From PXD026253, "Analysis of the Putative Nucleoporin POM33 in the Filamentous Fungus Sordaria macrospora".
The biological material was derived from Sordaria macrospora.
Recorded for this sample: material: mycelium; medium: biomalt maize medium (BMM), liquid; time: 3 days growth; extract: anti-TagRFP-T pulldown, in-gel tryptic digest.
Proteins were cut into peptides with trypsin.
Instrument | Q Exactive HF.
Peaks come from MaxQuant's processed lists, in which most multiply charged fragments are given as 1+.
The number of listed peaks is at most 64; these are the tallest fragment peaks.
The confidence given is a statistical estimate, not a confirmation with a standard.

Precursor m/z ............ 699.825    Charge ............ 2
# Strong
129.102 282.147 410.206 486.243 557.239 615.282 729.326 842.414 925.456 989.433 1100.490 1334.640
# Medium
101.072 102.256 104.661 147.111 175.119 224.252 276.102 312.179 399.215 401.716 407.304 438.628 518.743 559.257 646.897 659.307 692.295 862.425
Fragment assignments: [(101.072, "immonium Q"), (175.119, "y(1)"), (276.102, "int(QM(ox))"), (282.147, "b(3)"), (312.179, "y(2)"), (399.215, "y(3)"), (410.206, "b(4)"), (486.243, "y(4)"), (557.239, "b(5)"), (559.257, "y(9)^2"), (615.282, "y(5)"), (729.326, "y(6)"), (842.414, "y(7)"), (925.456, "y(8)-CH4SO"), (989.433, "y(8)"), (1100.490, "y(9)-NH3")]
Proposed peptides: {"(pyro)-QAVQM(ox)LNESSHR": "confident"}
Explained intensity: 69%
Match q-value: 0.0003
Source protein: Uncharacterized protein (SMACR_08401, A0A8S8ZA57)